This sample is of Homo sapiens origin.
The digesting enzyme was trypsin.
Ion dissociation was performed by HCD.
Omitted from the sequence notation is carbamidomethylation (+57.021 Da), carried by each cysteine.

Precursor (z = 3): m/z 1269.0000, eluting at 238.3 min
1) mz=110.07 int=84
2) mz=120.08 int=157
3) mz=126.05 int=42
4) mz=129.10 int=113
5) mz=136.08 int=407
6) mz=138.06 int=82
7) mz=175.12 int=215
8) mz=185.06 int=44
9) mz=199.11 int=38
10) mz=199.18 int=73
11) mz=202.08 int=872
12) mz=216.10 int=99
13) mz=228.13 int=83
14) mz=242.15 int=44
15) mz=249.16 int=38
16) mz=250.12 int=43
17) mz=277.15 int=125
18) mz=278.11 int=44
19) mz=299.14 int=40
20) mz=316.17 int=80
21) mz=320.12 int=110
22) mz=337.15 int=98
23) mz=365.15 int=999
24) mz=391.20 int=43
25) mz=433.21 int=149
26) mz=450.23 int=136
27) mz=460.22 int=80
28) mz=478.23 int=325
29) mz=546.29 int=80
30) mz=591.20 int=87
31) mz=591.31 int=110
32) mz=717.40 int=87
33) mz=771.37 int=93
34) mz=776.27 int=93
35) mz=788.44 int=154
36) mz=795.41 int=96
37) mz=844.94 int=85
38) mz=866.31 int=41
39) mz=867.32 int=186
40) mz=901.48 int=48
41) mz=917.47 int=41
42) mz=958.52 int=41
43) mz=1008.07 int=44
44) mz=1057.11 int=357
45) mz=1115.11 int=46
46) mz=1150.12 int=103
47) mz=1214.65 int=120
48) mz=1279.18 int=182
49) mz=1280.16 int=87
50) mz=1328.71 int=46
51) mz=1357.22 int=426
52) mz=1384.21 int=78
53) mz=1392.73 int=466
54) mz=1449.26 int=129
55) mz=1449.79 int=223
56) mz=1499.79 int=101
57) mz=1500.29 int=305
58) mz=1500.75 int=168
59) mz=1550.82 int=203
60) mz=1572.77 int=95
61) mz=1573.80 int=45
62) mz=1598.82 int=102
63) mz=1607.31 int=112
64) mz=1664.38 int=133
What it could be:
#1 SNYLLN[Deamidated]TTIAGVEEADVVLLVGTNPRFEAPLFNAR	98%
Elemental formula: C171H270N44O54
Precursor error: +1.3 ppm
Intensity explained: 77%
Organism: Homo sapiens
What each peak is: imm(F) 120.08, imm(Y) 136.08, y1 175.12, b2-NH3 185.06, b2 202.08, TN internal 216.10, AGV internal 228.13, IAG internal 242.15, YL-CO internal 249.16, NY-CO internal 250.12, YL internal 277.15, NY internal 278.11, a3 337.15, b3 365.15, NYL internal 391.20, y8-H2O++ 450.23, b4-H2O 460.22, b4 478.23, b5 591.31, y6 717.40, y7 788.44, y14++ 795.41, y15++ 844.94, y16++ 901.48, y8 917.47, y19++ 1057.11, y21++ 1150.12, y22++ 1214.65, y23++ 1279.18, y24++ 1328.71, y25++ 1357.22, y26-NH3++ 1384.21, y26++ 1392.73, y27++ 1449.26, y28++ 1499.79, b28-H2O++ 1500.29, b28-NH3++ 1500.75, y14-NH3 1572.77, y30-H2O++ 1598.82, y31++ 1664.38